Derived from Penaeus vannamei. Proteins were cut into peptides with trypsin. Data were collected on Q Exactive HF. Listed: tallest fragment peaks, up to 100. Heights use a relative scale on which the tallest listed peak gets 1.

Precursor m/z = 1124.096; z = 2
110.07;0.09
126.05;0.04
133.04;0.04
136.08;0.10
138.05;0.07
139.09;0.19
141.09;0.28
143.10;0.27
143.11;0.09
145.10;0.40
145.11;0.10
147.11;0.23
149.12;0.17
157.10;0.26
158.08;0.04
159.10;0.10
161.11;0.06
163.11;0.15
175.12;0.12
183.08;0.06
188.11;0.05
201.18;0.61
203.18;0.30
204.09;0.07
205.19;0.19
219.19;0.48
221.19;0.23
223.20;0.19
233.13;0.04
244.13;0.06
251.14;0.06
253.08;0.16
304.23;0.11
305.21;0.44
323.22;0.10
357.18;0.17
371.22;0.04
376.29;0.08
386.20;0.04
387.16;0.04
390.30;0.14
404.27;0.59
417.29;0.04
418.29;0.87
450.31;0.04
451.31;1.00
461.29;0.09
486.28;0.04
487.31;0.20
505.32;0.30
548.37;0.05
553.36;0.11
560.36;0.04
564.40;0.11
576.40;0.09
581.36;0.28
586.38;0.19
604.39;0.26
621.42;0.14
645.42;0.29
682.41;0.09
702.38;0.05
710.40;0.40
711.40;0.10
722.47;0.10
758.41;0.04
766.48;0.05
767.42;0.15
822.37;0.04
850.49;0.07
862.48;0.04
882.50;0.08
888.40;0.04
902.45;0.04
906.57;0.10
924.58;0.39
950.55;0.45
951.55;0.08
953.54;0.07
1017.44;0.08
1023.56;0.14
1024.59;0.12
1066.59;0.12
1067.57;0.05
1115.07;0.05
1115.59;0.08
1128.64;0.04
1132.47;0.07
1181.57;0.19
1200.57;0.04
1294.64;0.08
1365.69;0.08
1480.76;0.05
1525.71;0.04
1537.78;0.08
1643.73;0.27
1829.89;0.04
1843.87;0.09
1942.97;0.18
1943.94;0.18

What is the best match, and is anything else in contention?
(+304.21)-LYEGPSDDLAC(+57.02)TGIK(+304.21), very strong, 99%

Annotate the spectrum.
451.31 y1, 564.40 y2, 621.42 y3, 722.47 y4, 882.50 y5, 953.54 y6, 1480.76 y11, 1537.78 y12, 1829.89 y14, 418.29 b1, 581.36 b2, 710.40 b3, 767.42 b4, 1181.57 b8, 1294.64 b9, 1365.69 b10, 1525.71 b11, 604.39 y3-NH3, 390.30 a1, 553.36 a2, 682.41 a3, 1115.07 precursor-H2O^2, 1115.59 precursor-NH3^2, 133.04 imm C(cam), 136.08 imm Y